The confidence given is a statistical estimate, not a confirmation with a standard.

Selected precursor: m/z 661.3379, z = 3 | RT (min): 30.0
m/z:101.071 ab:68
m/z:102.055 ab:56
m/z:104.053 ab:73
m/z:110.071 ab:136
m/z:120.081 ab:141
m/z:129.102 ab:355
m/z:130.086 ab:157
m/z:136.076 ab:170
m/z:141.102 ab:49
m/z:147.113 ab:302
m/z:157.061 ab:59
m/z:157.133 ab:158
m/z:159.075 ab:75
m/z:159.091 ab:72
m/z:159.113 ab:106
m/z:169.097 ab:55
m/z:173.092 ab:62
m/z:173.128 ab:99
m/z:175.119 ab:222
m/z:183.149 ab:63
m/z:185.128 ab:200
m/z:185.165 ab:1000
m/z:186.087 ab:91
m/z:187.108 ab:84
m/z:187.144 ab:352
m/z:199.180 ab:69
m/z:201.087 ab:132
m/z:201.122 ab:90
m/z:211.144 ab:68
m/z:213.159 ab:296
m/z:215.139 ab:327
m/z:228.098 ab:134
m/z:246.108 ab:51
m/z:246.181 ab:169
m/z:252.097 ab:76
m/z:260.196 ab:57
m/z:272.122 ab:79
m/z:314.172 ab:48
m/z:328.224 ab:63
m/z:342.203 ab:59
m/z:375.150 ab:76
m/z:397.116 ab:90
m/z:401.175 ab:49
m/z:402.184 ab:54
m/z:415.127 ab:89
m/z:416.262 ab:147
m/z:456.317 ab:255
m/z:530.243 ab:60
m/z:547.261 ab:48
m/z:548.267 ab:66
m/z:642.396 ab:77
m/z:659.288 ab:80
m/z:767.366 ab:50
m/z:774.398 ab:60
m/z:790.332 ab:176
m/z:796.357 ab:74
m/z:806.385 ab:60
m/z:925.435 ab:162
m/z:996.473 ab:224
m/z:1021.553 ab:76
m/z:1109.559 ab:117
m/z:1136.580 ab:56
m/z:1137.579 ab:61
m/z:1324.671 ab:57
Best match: VLSSAEASTDGGHQWPLVK
P(correct): 90%
Next best: none close
Calculated mass: 1980.9905 Da | Precursor error: +0.7 ppm | Explained intensity: 43% | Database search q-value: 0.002 | Order not fixed by the main ion series: V1-L2, S3-A7, S8-T9, G11-Q14, P16-L17
Identified fragments:
a2+	185.165
y1-H2O+	129.102
y1+	147.113
b2+	213.159
y4+	456.317
y2+	246.181
y1-NH3+	130.086
Imm-H	110.071
internal SSA-H2O	228.098
internal AEA	272.122
y5+	642.396
y9+	1021.553
internal SSAE	375.150
Imm-W	159.091
Imm-Q	101.071
y10+ isotope	1137.579
y12+	1324.671
Imm-E	102.055
y10+	1136.580
internal SSA	246.108

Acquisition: The specimen is from Prorocentrum donghaiense. The sample: material: cells (field phytoplankton); setting: coastal sea, dinoflagellate bloom area; extract: tryptic peptides, high-pH reversed-phase fraction. The peptides come from proteins digested with trypsin. Spectra from Q Exactive HF, fragmentation method HCD.